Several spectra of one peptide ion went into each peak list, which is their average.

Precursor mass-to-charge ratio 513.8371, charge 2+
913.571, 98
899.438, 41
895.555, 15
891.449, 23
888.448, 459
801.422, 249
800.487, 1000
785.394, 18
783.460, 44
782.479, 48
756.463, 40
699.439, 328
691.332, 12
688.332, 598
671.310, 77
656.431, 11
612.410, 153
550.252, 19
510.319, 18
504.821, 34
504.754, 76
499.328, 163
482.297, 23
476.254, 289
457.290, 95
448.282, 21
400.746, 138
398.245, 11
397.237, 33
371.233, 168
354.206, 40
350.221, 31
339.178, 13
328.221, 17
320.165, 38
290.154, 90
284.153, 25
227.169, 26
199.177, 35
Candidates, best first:
#1 LITSLKPVR (99%)
Modified residues: none
Molecular formula: C47H87N13O12
Cleavages seen: 6 of 8
Marked peaks:
913.571, 98 = y8
899.438, 41 = ?
895.555, 15 = y8-H2O
891.449, 23 = ?
888.448, 459 = ?
801.422, 249 = ?
800.487, 1000 = y7
785.394, 18 = ?
783.460, 44 = y7-NH3
782.479, 48 = y7-H2O
756.463, 40 = ?
699.439, 328 = y6
691.332, 12 = ?
688.332, 598 = ?
671.310, 77 = ?
656.431, 11 = b6
612.410, 153 = y5
550.252, 19 = ?
510.319, 18 = b5-H2O
504.821, 34 = p-H2O++
504.754, 76 = ?
499.328, 163 = y4
482.297, 23 = y4-NH3
476.254, 289 = ?
457.290, 95 = y8++
448.282, 21 = y8-H2O++
400.746, 138 = y7++
398.245, 11 = b4-H2O 13C
397.237, 33 = b4-H2O
371.233, 168 = y3
354.206, 40 = y3-NH3
350.221, 31 = y6++
339.178, 13 = ?
328.221, 17 = b3
320.165, 38 = ?
290.154, 90 = ?
284.153, 25 = ?
227.169, 26 = b2
199.177, 35 = a2

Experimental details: The sample is from Zea mays. Fragmentation | CID.